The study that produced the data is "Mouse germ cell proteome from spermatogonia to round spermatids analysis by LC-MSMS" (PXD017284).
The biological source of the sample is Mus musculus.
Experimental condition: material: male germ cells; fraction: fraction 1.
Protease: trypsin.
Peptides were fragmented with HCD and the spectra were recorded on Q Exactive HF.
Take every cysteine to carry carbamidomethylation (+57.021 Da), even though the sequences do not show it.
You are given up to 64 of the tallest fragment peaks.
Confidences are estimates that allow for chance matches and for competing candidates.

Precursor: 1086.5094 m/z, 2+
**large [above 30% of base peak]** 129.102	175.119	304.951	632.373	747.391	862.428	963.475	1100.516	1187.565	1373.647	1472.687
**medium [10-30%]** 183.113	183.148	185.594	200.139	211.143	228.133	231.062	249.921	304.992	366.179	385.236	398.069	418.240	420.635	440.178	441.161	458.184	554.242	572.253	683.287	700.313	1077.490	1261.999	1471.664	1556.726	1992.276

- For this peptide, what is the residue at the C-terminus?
  That is arginine (R).

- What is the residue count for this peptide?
  A total of 19 residues.

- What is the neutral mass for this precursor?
  Subtract 1.00728 from the m/z and multiply the result by 2: 2171.004 Da.

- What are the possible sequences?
  * QVDDLEVWSHTN[+0.9840]DTIGSVR [almost certain]

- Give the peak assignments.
  m/z 175.119: y1
m/z 418.240: y4
m/z 632.373: y6
m/z 747.391: y7
m/z 862.428: y8
m/z 963.475: y9
m/z 1100.516: y10
m/z 1187.565: y11
m/z 1373.647: y12
m/z 1472.687: y13
m/z 228.133: b2
m/z 458.184: b4
m/z 700.313: b6
m/z 440.178: b4-H2O
m/z 441.161: b4-NH3
m/z 554.242: b5-NH3
m/z 683.287: b6-NH3
m/z 200.139: a2
m/z 1077.490: parent-H2O++
m/z 231.062: int DD

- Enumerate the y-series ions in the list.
  y1, y4, y6, y7, y8, y9, y10, y11, y12 and y13.

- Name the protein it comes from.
  Ubiquitin carboxyl-terminal hydrolase 9X (Usp9x, P70398), residues 898 to 916.